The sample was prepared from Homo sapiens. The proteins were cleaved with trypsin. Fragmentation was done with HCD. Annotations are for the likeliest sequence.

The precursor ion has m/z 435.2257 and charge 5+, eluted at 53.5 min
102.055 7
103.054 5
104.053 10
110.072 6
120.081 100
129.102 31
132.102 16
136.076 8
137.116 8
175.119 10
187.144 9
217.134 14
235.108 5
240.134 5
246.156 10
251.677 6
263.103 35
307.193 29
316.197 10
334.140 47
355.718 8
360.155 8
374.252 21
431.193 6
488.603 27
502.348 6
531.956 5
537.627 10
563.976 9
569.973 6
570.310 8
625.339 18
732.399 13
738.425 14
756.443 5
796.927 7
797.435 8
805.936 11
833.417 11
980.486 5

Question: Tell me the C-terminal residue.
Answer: It is arginine (R).

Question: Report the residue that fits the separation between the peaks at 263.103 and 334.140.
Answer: The observed gap, 71.037, agrees with the residue mass of alanine (A), 71.037.

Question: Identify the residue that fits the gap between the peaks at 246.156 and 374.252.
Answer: Peak-to-peak difference 128.096; matches lysine (K), residue mass 128.095.

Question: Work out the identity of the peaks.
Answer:
y1 175.119
y2 246.156
y3 374.252
y4 502.348
y4^2 251.677
y5^2 316.197
y10^2 625.339
y12^2 732.399
y12^3 488.603
y13^2 805.936
y13^3 537.627
y14^3 569.973
b2 263.103
b3 334.140
y5-18^2 307.193
y13-18^2 796.927
a2 235.108
immonium E 102.055
immonium M 104.053
immonium F 120.081
y14^3 isotope 570.310
y13-18^2 isotope 797.435

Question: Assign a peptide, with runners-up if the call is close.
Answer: FDAMPFTLRAFEDEKKAR, probability 0.99

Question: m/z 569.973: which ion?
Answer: The peak at m/z 569.973 is the ion y14^3, which here means the last 14 residues (PFTLRAFEDEKKAR), charge 3+.

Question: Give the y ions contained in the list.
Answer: y1, y2, y3, y4, y5, y10, y12, y13 and y14.